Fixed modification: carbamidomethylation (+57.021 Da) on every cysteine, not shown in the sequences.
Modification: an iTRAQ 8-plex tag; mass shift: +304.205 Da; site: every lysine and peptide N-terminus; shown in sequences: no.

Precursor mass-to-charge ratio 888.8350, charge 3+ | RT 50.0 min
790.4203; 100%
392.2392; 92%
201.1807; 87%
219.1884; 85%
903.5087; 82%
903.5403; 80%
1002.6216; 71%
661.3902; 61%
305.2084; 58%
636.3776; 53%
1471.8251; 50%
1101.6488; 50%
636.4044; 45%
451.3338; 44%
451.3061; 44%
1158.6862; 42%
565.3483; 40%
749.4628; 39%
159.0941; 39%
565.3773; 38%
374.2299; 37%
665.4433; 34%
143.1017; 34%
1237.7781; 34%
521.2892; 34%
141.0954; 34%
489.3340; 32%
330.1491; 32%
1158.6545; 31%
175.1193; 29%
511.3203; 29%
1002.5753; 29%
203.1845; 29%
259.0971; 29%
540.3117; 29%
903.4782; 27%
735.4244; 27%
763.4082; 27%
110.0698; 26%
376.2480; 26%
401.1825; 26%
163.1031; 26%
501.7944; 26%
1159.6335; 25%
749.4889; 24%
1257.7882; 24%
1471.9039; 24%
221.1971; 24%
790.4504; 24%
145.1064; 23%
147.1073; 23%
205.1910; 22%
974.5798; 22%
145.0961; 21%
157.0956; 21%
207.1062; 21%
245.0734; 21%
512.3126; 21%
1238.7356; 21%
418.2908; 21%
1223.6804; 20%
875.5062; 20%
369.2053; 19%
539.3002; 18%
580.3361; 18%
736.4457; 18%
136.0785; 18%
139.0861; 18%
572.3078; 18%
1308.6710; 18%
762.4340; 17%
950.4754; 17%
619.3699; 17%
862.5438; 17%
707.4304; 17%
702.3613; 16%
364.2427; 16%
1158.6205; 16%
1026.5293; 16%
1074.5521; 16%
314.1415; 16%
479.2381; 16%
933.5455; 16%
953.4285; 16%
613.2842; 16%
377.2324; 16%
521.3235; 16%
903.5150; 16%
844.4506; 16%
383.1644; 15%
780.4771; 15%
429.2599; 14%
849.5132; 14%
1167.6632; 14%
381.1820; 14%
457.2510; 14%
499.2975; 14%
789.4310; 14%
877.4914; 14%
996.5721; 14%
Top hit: ALGDELVVGVVSDDEIIANK - 99%
Precursor error: -0.4 ppm | Matched intensity: 19% | Cleavages seen: 11 of 19 | Measured neutral mass: 2663.483 Da
Peaks accounted for:
| m/z | ion |
|---|---|
| 376.2480 | b1 |
| 489.3340 | b2 |
| 619.3699 | y3-NH3 |
| 636.4044 | y3 |
| 661.3902 | b4 |
| 749.4889 | y4 |
| 762.4340 | a5 |
| 790.4203 | b5 |
| 903.5087 | b6 |
| 974.5798 | y6-NH3 |
| 1002.5753 | b7 |
| 1101.6488 | b8 |
| 1158.6545 | b9 |
| 1308.6710 | y9 |

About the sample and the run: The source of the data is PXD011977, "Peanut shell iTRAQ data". Organism: Arachis hypogaea. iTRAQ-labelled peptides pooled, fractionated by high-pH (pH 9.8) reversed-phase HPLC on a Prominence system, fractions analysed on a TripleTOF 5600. Sample conditions: run type: fraction series; material: shell; extract: high-pH reversed-phase peptide fraction; itraq channels: mixed treatment conditions. Digestion was done with trypsin. The instrument was TripleTOF 5600.